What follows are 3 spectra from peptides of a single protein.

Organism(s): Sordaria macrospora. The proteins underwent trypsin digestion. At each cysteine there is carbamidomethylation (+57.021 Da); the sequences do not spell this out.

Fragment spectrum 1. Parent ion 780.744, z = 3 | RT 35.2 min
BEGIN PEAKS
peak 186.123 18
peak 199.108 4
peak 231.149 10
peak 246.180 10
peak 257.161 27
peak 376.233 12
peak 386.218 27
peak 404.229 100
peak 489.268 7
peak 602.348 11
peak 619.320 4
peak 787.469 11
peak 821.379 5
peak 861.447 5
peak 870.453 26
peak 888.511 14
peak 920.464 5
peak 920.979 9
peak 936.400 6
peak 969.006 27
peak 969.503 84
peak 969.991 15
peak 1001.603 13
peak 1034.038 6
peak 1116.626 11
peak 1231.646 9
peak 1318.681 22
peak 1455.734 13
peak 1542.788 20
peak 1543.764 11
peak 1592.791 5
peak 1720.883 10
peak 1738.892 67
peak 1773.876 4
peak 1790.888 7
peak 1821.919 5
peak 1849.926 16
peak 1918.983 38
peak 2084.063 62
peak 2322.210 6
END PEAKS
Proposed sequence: AGKFPTPVSHSDDLTGKLNEVK [99%]
Matched peaks: 186.123: GK internal; 199.108: PT internal; 246.180: y2; 257.161: b3; 376.233: a4; 386.218: b4-18; 404.229: b4; 489.268: y4; 602.348: y5; 619.320: PTPVSH internal; 787.469: y7; 861.447: y16-17(2+); 888.511: y8; 920.464: y17(2+); 969.006: y18(2+); 1001.603: y9; 1034.038: y19-17(2+); 1116.626: y10; 1231.646: y11; 1318.681: y12; 1455.734: y13; 1542.788: y14; 1592.791: b16-18; 1720.883: b17-18; 1738.892: b17; 1821.919: y17-18; 1918.983: y18-18; 2084.063: y19

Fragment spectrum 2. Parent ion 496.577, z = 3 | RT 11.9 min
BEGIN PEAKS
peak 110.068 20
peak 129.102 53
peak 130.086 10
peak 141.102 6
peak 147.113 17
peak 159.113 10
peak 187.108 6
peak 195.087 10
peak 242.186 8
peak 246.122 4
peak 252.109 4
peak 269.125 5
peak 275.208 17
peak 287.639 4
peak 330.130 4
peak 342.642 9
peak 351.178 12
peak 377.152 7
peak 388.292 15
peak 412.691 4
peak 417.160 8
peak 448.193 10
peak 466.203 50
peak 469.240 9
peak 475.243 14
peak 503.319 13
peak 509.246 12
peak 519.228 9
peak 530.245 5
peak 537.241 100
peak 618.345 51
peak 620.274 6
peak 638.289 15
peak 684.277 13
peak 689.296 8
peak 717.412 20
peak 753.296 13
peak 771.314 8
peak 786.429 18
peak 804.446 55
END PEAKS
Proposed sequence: HGGVDAM(ox)SVDDLKK [99%]
Matched peaks: 129.102: y1-18; 130.086: y1-17; 147.113: y1; 159.113: SV-28 internal; 187.108: SV internal; 195.087: b2; 242.186: LK internal; 252.109: b3; 269.125: b6(2+); 275.208: y2; 330.130: VDD internal; 342.642: b7(2+); 351.178: b4; 377.152: b8-18(2+); 388.292: y3; 417.160: SVDD internal; 448.193: b5-18; 466.203: b5; 475.243: precursor-64(3+); 503.319: y4; 509.246: a6; 519.228: b6-18; 537.241: b6; 618.345: y5; 684.277: b7; 717.412: y6; 753.296: b8-18; 771.314: b8; 786.429: y7-18; 804.446: y7

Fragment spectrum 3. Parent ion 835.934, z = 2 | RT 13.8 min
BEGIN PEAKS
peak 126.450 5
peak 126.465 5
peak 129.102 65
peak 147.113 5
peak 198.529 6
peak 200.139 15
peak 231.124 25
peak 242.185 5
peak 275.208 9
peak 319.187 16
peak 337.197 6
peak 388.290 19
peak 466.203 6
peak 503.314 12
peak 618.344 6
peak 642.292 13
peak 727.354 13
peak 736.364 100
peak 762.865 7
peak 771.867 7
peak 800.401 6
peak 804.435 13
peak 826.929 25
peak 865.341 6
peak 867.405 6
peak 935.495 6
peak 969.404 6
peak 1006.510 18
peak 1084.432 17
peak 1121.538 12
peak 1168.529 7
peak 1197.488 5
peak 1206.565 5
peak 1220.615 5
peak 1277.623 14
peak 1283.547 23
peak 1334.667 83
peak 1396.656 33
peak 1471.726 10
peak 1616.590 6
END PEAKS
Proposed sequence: AKHGGVDAMSVDDLKK [99%]
Matched peaks: 129.102: y1-18; 147.113: y1; 200.139: b2; 242.185: LK internal; 275.208: y2; 319.187: b3-18; 337.197: b3; 388.290: y3; 503.314: y4; 618.344: y5; 642.292: b13(2+); 727.354: y14-18(2+); 736.364: b8; 762.865: b15(2+); 800.401: y15(2+); 804.435: y7; 826.929: precursor-18(2+); 867.405: b9; 935.495: y8; 1006.510: y9; 1121.538: y10; 1168.529: b12; 1220.615: y11; 1277.623: y12; 1283.547: b13; 1334.667: y13; 1396.656: b14; 1471.726: y14

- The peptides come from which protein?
  Ribosomal protein (SMACR_06705, A0A8S8ZX73).

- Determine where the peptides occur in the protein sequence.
  AKHGGVDAMSVDDLKK (77-92), HGGVDAMSVDDLKK (79-92), AGKFPTPVSHSDDLTGKLNEVK (131-152).

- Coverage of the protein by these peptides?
  That is 38 of 217 residues, so 18%.